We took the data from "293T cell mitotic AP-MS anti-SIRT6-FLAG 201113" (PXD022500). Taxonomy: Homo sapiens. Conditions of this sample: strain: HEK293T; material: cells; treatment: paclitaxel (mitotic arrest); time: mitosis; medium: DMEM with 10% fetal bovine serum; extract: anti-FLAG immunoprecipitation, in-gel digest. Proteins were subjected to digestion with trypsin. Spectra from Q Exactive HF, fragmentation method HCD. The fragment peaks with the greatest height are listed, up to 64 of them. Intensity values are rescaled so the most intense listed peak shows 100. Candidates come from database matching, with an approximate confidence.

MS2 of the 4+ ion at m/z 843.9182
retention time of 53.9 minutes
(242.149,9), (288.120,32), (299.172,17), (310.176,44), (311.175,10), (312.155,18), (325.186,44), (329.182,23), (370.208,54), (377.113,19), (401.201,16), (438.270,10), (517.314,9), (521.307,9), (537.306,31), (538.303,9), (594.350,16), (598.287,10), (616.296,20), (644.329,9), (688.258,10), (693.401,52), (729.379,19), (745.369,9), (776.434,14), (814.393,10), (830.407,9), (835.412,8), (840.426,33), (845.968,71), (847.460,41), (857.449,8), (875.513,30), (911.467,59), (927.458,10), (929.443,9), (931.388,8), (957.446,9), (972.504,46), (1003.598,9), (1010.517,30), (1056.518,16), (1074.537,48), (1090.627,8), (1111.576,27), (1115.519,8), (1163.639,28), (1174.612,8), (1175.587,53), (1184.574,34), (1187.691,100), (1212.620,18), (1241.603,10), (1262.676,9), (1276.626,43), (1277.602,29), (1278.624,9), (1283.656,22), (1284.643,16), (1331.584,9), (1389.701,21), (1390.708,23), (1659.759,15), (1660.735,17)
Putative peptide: GAVTSEALKDPDVC(cam)TDPVQLTTYAM(ox)GVNIYK
Confidence: firm
PTMs: carbamidomethylation on C14 and oxidation on M25
Molecular formula: C146H234N36O51S2
Monoisotopic mass: 3371.6265 Da
Error: +5.1 ppm
Explained intensity: 56%
Cleavages seen: 16 of 30
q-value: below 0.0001
Protein match: Large ribosomal subunit protein mL54 (MRPL54, Q6P161)
Location: 49-79
Organism: Homo sapiens
Residues the ladder does not order: G1-T4, S5-A7, K9-D10, P11-D12, C14-D16, P17-Q19, G26-V27, N28-I29, Y30-K31
Ion assignments:
(242.149,9) internal QL, (288.120,32) internal SEA, (299.172,17) none, (310.176,44) y2, (311.175,10) b4-H2O, (312.155,18) internal PDV, (325.186,44) internal PVQ, (329.182,23) b4, (370.208,54) none, (377.113,19) internal C(cam)TD, (401.201,16) internal SEAL, (438.270,10) internal PVQL, (517.314,9) none, (521.307,9) none, (537.306,31) y4, (538.303,9) none, (594.350,16) none, (598.287,10) b7-H2O, (616.296,20) b7, (644.329,9) none, (688.258,10) internal PDVC(cam)TD, (693.401,52) y6, (729.379,19) b8, (745.369,9) none, (776.434,14) y7-CH4SO, (814.393,10) none, (830.407,9) none, (835.412,8) none, (840.426,33) y7, (845.968,71) none, (847.460,41) none, (857.449,8) y15++, (875.513,30) none, (911.467,59) y8, (927.458,10) none, (929.443,9) none, (931.388,8) none, (957.446,9) none, (972.504,46) b10, (1003.598,9) none, (1010.517,30) none, (1056.518,16) none, (1074.537,48) y9, (1090.627,8) none, (1111.576,27) y10-CH4SO, (1115.519,8) none, (1163.639,28) none, (1174.612,8) none, (1175.587,53) y10, (1184.574,34) b12, (1187.691,100) none, (1212.620,18) y11-CH4SO, (1241.603,10) none, (1262.676,9) none, (1276.626,43) y11, (1277.602,29) none, (1278.624,9) none, (1283.656,22) b13, (1284.643,16) none, (1331.584,9) none, (1389.701,21) y12, (1390.708,23) y12 13C, (1659.759,15) b16, (1660.735,17) none